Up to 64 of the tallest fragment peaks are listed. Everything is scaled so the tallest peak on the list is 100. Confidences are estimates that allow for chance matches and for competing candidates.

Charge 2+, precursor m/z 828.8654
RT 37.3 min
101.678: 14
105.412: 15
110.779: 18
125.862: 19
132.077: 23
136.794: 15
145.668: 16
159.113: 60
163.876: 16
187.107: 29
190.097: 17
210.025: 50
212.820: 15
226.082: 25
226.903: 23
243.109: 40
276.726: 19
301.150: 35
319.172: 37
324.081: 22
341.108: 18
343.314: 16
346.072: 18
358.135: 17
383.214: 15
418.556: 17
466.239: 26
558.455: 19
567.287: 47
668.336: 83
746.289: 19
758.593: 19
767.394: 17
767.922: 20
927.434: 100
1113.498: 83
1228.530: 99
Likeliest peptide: SVNQDGEC(+57.02)VTTFGSR
Confidence: 0.99
Modifications: carbamidomethylation on C8
Molecular formula: C66H105N21O27S
Error: -2.8 ppm
Share of listed intensity explained: 58%
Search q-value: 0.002
Measured neutral mass: 1655.716 Da
Specificity: one end was not made by the enzyme
Order not fixed by the main ion series: S1-V2, G6-E7, C8-V9, G13-R15
Marked peaks:
101.678: 14 ?
105.412: 15 ?
110.779: 18 ?
125.862: 19 ?
132.077: 23 ?
136.794: 15 ?
145.668: 16 ?
159.113: 60 a2
163.876: 16 ?
187.107: 29 b2
190.097: 17 ?
210.025: 50 ?
212.820: 15 ?
226.082: 25 ?
226.903: 23 ?
243.109: 40 int(NQ)
276.726: 19 ?
301.150: 35 b3
319.172: 37 y3
324.081: 22 ?
341.108: 18 ?
343.314: 16 ?
346.072: 18 ?
358.135: 17 int(NQD)
383.214: 15 ?
418.556: 17 ?
466.239: 26 y4
558.455: 19 ?
567.287: 47 y5
668.336: 83 y6
746.289: 19 ?
758.593: 19 ?
767.394: 17 ?
767.922: 20 ?
927.434: 100 y8
1113.498: 83 y10
1228.530: 99 y11

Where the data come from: Material from Sus scrofa domesticus was analysed. Sample conditions: material: cerebellar synaptosome AMPA receptor complexes; treatment: GluA4 nanobody (Nb74) pull-down. Digestion: trypsin. Instrument = Q Exactive Plus; fragmentation = HCD.